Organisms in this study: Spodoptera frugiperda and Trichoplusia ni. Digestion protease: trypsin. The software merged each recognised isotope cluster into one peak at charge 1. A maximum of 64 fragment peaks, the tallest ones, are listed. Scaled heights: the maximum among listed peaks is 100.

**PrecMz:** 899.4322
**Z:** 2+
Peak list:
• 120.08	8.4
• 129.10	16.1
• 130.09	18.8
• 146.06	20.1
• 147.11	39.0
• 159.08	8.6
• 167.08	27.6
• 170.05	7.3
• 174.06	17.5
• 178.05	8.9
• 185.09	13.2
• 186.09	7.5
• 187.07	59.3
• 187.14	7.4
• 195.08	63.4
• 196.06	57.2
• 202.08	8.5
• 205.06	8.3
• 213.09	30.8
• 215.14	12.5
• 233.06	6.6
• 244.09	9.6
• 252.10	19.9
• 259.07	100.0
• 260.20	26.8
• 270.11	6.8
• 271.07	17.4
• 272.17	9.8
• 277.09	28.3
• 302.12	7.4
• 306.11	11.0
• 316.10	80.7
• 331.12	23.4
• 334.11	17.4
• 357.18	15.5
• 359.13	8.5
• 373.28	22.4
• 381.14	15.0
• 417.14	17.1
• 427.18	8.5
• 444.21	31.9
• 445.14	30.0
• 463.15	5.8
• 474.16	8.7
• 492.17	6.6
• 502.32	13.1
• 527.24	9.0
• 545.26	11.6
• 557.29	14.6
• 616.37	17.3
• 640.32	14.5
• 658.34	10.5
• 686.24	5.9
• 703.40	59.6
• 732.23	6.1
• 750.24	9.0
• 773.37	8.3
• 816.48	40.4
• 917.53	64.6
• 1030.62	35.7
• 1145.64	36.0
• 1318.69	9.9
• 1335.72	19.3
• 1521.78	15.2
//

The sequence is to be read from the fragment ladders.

The precursor has m/z 899.4322 and charge 2+, which gives a neutral mass of 1796.850 Da.

For the y series, read from the C-terminus and start from water plus a proton (19.018):
y1 147.11: +128.09 = K
y2 260.20: +113.09 = L/I
y3 373.28: +113.08 = L/I
y4 502.32: +129.04 = E
y5 616.37: +114.05 = N
y6 703.40: +87.03 = S
y7 816.48: +113.08 = L/I
y8 917.53: +101.05 = T
y9 1030.62: +113.09 = L/I
y10 1145.64: +115.02 = D
y11 1335.72: +190.08 = W(+3.99)
y ion 1521.78: +186.06 = a gap consistent with W, or A + D, or E + G
Subtracting the last y ion from MH+: 276.08 = a gap consistent with E + M(+15.99)

b ladder (N-terminus first), start = proton (1.007):
b2 277.09: +276.08 = a gap consistent with E + M(+15.99)
b3 334.11: +57.02 = G
b4 463.15: +129.04 = E

So far the sequence reads (276.08 Da)GEW[Trp->Kynurenin]DLTLSNELLK, with masses in place of the unread parts. Leu and Ile weigh the same, so both are written L.

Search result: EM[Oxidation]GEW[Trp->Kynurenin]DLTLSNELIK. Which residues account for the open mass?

276.08: EM[Oxidation], 276.078 by calculation
Whole peptide: calculated 1796.850 Da, measured 1796.850.

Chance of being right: 90%
Identified fragments: 129.10: y1-H2O; 130.09: y1-NH3; 147.11: y1; 159.08: internal-GE-CO; 187.07: internal-GE; 187.14: internal-LT-CO; 202.08: internal-SN; 205.06: internal-M[Oxidation]G; 213.09: b2-CH4SO; 215.14: internal-LT; 244.09: internal-NE; 259.07: b2-H2O; 260.20: y2; 270.11: b3-CH4SO; 277.09: b2; 306.11: a3; 316.10: b3-H2O; 331.12: internal-SNE; 334.11: b3; 357.18: internal-NEL; 373.28: y3; 444.21: internal-LSNE; 445.14: b4-H2O; 463.15: b4; 502.32: y4; 616.37: y5; 703.40: y6; 750.24: b6-H2O; 816.48: y7; 917.53: y8; 1030.62: y9; 1145.64: y10; 1318.69: y11-NH3; 1335.72: y11; 1521.78: y13